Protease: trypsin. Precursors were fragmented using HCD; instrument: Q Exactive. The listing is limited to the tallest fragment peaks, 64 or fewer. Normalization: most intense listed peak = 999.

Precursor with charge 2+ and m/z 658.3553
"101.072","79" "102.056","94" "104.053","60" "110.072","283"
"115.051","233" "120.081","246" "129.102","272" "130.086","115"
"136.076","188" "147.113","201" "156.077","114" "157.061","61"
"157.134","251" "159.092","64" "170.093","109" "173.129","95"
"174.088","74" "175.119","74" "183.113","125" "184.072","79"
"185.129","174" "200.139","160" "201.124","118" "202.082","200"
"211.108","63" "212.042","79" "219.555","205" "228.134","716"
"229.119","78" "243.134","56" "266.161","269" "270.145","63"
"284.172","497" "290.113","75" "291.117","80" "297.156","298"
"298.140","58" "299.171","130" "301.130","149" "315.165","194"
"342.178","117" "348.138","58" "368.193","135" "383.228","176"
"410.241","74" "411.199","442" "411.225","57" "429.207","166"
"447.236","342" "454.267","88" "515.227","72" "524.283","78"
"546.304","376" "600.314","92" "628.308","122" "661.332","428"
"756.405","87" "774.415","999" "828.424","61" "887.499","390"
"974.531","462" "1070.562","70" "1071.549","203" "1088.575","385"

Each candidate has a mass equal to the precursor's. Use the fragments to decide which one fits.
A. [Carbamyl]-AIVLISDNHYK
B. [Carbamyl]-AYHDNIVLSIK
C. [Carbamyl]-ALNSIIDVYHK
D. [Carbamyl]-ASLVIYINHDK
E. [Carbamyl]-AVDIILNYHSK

C: [Carbamyl]-ALNSIIDVYHK. Match counts for b and y ions: 5 for A, 2 for B, 13 for C, 4 for D and 2 for E.

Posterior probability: 85%
Peak assignments: 110.07 is imm. H | 115.05 is b1 | 129.10 is y1-H2O | 130.09 is y1-NH3 | 136.08 is imm. Y | 147.11 is y1 | 173.13 is SI-CO internal | 174.09 is NS-CO internal | 183.11 is SI-H2O internal | 184.07 is NS-H2O internal | 200.14 is a2 | 201.12 is SI internal | 202.08 is NS internal | 228.13 is b2 | 229.12 is ID internal | 266.16 is y2-H2O | 284.17 is y2 | 297.16 is LNS-H2O internal | 301.13 is YH internal | 315.17 is LNS internal | 342.18 is b3 | 411.20 is b4-H2O | 429.21 is b4 | 447.24 is y3 | 515.23 is DVYH internal | 524.28 is b5-H2O | 546.30 is y4 | 661.33 is y5 | 756.41 is y6-H2O | 774.42 is y6 | 887.50 is y7 | 974.53 is y8 | 1070.56 is y9-H2O | 1071.55 is y9-NH3 | 1088.58 is y9